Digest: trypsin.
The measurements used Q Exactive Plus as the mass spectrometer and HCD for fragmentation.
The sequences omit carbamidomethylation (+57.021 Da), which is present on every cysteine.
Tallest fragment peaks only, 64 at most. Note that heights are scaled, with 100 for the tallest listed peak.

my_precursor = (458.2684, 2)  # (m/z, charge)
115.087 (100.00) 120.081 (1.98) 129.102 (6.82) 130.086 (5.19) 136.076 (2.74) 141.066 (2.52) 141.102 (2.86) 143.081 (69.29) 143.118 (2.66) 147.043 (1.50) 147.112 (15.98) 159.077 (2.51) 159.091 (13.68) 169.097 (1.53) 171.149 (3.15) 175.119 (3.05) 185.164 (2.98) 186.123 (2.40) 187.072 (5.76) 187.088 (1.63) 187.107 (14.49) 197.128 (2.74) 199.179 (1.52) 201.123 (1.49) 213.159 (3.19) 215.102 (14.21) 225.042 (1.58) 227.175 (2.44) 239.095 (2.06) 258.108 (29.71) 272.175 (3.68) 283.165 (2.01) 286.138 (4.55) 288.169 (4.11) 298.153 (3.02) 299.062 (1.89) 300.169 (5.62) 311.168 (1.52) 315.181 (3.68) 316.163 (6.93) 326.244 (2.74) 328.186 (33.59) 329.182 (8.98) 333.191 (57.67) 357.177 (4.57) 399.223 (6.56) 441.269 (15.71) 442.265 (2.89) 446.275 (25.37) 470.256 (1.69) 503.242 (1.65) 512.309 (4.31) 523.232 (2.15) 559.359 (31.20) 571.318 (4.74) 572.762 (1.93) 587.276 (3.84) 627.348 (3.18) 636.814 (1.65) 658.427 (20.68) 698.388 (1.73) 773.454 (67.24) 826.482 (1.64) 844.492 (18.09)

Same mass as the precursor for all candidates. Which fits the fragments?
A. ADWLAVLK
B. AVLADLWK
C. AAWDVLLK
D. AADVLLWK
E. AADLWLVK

The peptide is AADVLLWK (D). b and y ion matches: 3 for A, 5 for B, 4 for C, 11 for D and 6 for E.

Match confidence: 99%
Labelled peaks:
147.112 y1
333.191 y2
446.275 y3
559.359 y4
658.427 y5
773.454 y6
844.492 y7
143.081 b2
258.108 b3
357.177 b4
470.256 b5
129.102 y1-18
130.086 y1-17
315.181 y2-18
316.163 y2-17
826.482 y7-18
115.087 a2
329.182 a4
442.265 a5
159.077 int(AD-28)
185.164 int(VL-28)
187.072 int(AD)
187.107 int(DV-28)
199.179 int(LL-28)
213.159 int(VL)
215.102 int(DV)
227.175 int(LL)
272.175 int(LW-28)
286.138 int(ADV)
300.169 int(LW)
326.244 int(VLL)
328.186 int(DVL)
399.223 int(ADVL)
441.269 int(DVLL)
159.091 immonium W